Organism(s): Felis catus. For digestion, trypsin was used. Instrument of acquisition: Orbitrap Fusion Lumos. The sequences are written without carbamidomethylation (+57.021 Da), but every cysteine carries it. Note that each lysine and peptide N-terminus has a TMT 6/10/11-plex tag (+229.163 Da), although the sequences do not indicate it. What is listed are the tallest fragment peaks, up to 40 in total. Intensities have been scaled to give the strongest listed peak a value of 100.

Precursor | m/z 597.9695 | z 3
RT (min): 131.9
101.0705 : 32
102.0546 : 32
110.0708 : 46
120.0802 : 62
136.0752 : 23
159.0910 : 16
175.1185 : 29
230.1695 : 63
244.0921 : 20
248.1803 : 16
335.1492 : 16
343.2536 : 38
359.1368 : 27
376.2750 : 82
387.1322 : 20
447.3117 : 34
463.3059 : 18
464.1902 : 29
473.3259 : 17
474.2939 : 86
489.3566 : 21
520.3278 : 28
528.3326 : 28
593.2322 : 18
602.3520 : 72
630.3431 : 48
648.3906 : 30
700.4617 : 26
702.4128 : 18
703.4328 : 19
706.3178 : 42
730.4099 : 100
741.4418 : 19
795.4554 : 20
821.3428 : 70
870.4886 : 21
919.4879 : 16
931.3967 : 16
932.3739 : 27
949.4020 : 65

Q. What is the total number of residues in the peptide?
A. 12 residues in total.

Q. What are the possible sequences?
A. {"LMQQLQDLEECR": 0.99}

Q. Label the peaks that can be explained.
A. 101.0705 -> imm(Q), 102.0546 -> imm(E), 175.1185 -> y1, 230.1695 -> whole tag, 244.0921 -> int(QD), 335.1492 -> y2, 343.2536 -> b1, 464.1902 -> y3, 474.2939 -> b2, 593.2322 -> y4, 602.3520 -> b3, 702.4128 -> a4, 706.3178 -> y5, 730.4099 -> b4, 821.3428 -> y6, 931.3967 -> y7-H2O, 932.3739 -> y7-NH3, 949.4020 -> y7

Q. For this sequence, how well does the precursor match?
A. With a calculated m/z of 597.9692, the error comes to +0.5 ppm.